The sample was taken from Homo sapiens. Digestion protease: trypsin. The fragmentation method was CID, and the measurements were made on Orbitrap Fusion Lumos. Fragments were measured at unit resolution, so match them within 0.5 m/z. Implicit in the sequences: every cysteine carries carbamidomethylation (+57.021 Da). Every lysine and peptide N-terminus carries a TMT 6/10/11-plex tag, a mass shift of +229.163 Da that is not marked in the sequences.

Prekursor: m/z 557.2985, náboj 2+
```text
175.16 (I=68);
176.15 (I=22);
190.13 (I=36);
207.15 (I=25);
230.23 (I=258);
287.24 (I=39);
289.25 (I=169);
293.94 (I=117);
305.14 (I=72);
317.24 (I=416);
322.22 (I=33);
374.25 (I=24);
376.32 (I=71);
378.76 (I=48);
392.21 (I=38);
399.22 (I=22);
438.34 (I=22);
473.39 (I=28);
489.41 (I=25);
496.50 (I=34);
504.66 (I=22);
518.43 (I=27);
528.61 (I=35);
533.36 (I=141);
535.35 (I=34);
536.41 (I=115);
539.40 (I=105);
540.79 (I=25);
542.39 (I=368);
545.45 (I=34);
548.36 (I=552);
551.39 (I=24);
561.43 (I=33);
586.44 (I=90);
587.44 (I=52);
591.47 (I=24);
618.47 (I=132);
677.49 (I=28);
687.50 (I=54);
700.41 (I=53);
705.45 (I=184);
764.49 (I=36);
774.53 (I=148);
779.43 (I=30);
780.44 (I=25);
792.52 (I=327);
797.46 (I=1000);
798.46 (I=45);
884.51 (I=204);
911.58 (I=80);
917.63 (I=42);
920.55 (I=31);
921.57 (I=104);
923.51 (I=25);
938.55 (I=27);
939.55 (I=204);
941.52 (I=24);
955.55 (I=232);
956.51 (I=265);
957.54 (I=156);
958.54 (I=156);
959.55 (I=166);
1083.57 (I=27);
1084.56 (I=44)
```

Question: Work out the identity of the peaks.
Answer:
797.46: y7
548.36: prec-H2O^2
317.24: b1
792.52: b6
939.55: b7
705.45: b5
289.25: a1
774.53: b6-H2O
533.36: a3
618.47: b4
536.41: y5-NH3
921.57: b7-H2O
911.58: a7
305.14: y2-NH3
175.16: y1
687.50: b5-H2O
700.41: y6
798.46: y7 iso1
392.21: y3-NH3
764.49: a6
535.35: y5-H2O
322.22: y2
561.43: b3
779.43: y7-H2O
677.49: a5
399.22: y7^2

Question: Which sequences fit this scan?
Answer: SPFGSSFR
Match probability: 99%

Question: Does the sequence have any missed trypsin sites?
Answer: None present.

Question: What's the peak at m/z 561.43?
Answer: The ion observed at m/z 561.43 is b3. It represents the first 3 residues (SPF), charge 1+.

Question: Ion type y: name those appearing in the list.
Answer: y1, y2, y6 and y7.